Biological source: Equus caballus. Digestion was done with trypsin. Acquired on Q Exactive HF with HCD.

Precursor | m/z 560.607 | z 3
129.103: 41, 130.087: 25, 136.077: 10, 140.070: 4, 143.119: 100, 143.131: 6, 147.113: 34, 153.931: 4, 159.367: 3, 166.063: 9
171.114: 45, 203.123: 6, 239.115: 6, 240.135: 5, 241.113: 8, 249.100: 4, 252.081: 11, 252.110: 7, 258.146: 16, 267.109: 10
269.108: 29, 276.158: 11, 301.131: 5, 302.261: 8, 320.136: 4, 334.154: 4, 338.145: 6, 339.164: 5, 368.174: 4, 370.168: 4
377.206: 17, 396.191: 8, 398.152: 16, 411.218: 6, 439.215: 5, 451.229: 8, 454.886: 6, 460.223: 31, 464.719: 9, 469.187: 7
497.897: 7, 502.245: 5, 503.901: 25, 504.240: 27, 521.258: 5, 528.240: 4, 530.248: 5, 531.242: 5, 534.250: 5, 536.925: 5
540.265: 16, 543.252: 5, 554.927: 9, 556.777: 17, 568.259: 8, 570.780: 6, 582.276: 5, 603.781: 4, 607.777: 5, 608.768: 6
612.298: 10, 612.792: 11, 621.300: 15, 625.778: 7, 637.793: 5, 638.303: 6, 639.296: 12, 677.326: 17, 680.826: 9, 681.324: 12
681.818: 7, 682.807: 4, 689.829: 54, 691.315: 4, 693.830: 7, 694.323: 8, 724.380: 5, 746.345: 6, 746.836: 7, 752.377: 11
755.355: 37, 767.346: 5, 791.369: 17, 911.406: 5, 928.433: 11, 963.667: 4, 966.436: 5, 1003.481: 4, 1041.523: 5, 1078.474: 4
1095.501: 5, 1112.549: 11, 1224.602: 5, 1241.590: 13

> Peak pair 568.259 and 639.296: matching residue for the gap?
Spacing 71.037 -> alanine (A), residue mass 71.037.

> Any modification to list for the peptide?
No, there is none to report.

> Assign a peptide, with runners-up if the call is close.
AVMHEALHNHYTEK - 0.99

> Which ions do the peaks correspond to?
143.119 a2 | 689.829 y11^2 | 171.114 b2 | 129.103 y1-H2O | 755.355 y12^2 | 147.113 y1 | 460.223 y11^3 | 269.108 internal MH | 504.240 y12^3 iso1 | 130.087 y1-NH3 | 503.901 y12^3 | 377.206 y3 | 791.369 y6 | 556.777 y9^2 | 677.326 y5 | 258.146 y2-H2O | 398.152 internal MHE | 540.265 y4 | 621.300 y10^2 | 1241.590 y10 | 639.296 b6 | 681.324 y11-NH3^2 | 928.433 y7 | 752.377 b7 | 1112.549 y9 | 612.792 y10-NH3^2 | 276.158 y2 | 267.109 internal HE | 612.298 y10-H2O^2 | 136.077 immonium Y | 554.927 precursor-NH3^3 | 464.719 y7^2 | 680.826 y11-H2O^2 | 568.259 b5 | 694.323 b12-NH3^2 | 241.113 internal MH-CO | 396.191 y6^2 | 451.229 internal HEAL | 693.830 b12-H2O^2 | 746.836 y12-NH3^2 | 469.187 internal MHEA | 252.110 internal HN | 239.115 internal HE-CO | 411.218 a4 | 338.145 internal HEA | 570.780 b10^2 | 746.345 y12-H2O^2 | 911.406 y7-NH3 | 439.215 b4 | 521.258 y8^2 | 502.245 b9^2 | 301.131 internal HY | 339.164 y5^2 | 767.346 b13^2 | 536.925 y13^3 | 724.380 a7 | 1041.523 y8 | 1003.481 b9 | 249.100 internal HE-H2O | 320.136 internal HEA-H2O | 368.174 internal VMH